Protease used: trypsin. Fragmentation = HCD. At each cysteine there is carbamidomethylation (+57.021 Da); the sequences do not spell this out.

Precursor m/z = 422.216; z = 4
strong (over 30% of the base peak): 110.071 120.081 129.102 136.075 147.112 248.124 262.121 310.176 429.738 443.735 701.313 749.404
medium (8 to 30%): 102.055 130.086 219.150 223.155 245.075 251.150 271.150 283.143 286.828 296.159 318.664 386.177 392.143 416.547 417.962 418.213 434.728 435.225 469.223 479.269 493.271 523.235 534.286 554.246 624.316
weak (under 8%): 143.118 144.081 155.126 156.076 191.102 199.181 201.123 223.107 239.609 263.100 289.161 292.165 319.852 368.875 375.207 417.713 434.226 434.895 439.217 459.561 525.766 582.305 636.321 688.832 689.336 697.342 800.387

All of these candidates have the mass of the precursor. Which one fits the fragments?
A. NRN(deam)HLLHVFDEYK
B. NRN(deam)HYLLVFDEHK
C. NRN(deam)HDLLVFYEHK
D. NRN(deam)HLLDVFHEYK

The peptide is NRN(deam)HLLHVFDEYK (A).

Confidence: 85%
Other possibilities: N(deam)RNHLLHVFDEYK (prob. 10%)
Marked peaks, taking the likeliest candidate: 102.055 E immonium | 110.071 H immonium | 120.081 F immonium | 129.102 y_1-H2O | 130.086 y_1-NH3 | 136.075 Y immonium | 147.112 y_1 | 223.155 HL-CO internal | 245.075 DE internal | 251.150 HL internal | 262.121 b_4²⁺ | 263.100 FD internal | 271.150 b_2 | 292.165 y_2-H2O | 296.159 b_7³⁺ | 310.176 y_2 | 318.664 b_5²⁺ | 375.207 b_6²⁺ | 386.177 b_3 | 392.143 FDE internal | 416.547 b_10³⁺ | 417.713 parent-H2O⁴⁺ | 417.962 parent-NH3⁴⁺ | 418.213 parent-NH3⁴⁺ M+1 | 434.226 y_10³⁺ | 434.728 b_7-H2O²⁺ | 435.225 b_7-NH3²⁺ | 439.217 y_3 | 443.735 b_7²⁺ | 459.561 b_11³⁺ | 469.223 y_7²⁺ | 493.271 b_8²⁺ | 523.235 b_4 | 525.766 y_8²⁺ | 554.246 y_4 | 582.305 y_9²⁺ | 624.316 b_10²⁺ | 636.321 b_5 | 688.832 b_11²⁺ | 689.336 b_11²⁺ M+1 | 701.313 y_5 | 749.404 b_6 | 800.387 y_6